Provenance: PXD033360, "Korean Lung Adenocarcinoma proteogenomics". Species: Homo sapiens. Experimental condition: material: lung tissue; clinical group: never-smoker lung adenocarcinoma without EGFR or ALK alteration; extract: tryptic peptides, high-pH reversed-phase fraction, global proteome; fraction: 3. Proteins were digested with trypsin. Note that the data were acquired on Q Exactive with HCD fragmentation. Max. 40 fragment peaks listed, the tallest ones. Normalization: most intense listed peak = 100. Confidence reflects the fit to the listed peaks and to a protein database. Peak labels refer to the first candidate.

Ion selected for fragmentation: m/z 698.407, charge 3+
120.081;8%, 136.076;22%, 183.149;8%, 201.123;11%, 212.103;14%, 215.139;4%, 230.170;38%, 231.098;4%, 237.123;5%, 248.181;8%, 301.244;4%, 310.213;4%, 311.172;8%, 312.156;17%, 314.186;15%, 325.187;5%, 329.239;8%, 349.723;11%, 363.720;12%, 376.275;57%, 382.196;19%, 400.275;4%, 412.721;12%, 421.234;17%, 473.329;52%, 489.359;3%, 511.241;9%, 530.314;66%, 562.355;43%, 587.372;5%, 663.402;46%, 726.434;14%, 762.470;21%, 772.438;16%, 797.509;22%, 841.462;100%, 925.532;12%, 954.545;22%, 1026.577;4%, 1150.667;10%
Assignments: 136.076 (imm(Y)), 201.123 (internal VT), 212.103 (internal NP), 215.139 (internal LT), 230.170 (tag ion), 301.244 (a1), 311.172 (internal NPV), 312.156 (internal PVD), 329.239 (b1), 376.275 (y1), 530.314 (b3), 562.355 (y2), 663.402 (y3), 726.434 (b5), 762.470 (y4), 841.462 (b6), 925.532 (y5), 954.545 (b7), 1026.577 (y6), 1150.667 (b9-H2O)
What it could be:
- [TMT6plex]-VSNPVDILTYVTWK[TMT6plex] (prob. 0.99)
Matched intensity: 69%
Protein match: L-lactate dehydrogenase B chain (LDHB, P07195)
Position in protein: 137-150
Order not fixed by the main ion series: S2-N3, P4-V5